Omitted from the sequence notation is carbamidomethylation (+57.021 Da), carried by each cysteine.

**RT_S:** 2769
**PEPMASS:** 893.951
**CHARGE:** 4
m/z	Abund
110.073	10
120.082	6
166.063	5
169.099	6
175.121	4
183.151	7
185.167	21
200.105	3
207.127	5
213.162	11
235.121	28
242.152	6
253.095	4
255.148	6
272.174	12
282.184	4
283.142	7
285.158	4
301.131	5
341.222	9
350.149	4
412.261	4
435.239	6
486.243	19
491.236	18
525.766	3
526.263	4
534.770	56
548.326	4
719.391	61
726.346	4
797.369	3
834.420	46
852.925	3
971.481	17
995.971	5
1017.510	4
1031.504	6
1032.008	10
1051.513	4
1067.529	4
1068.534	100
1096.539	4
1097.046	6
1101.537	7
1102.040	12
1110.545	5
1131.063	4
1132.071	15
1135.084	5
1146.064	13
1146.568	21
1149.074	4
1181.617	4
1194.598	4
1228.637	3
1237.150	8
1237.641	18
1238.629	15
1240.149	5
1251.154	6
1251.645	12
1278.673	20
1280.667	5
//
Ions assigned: 110.073 = imm(H) | 120.082 = imm(F) | 169.099 = internal-PA | 175.121 = y1 | 200.105 = internal-QA | 207.127 = internal-PH-CO | 235.121 = internal-PH | 242.152 = internal-IQ | 253.095 = internal-HD | 255.148 = y2-NH3 | 272.174 = y2 | 282.184 = internal-PAI | 283.142 = internal-ANP | 285.158 = internal-GNL | 350.149 = internal-PHD | 435.239 = y3 | 486.243 = y8++ | 525.766 = y9-H2O++ | 526.263 = y9-H2O++ isotope | 534.770 = y9++ | 548.326 = y4 | 719.391 = y6 | 834.420 = y7 | 971.481 = y8 | 1051.513 = y9-NH3 | 1068.534 = y9 | 1181.617 = y10 | 1278.673 = y11
Top hit: [Acetyl]-VIQAQTAFSANPANPAILSEASAPIPHDGNLYPR (prob. 90%)
PTMs: acetylation on the N-terminus | Calculated monoisotopic mass: 3571.8059 Da | Bond coverage: 10 of 33 | From protein: Syntenin-1 (SDCBP, O00560) | Protein's organism: Homo sapiens

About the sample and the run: Sample from Homo sapiens. The digestion used trypsin. Which fragmentation method? HCD.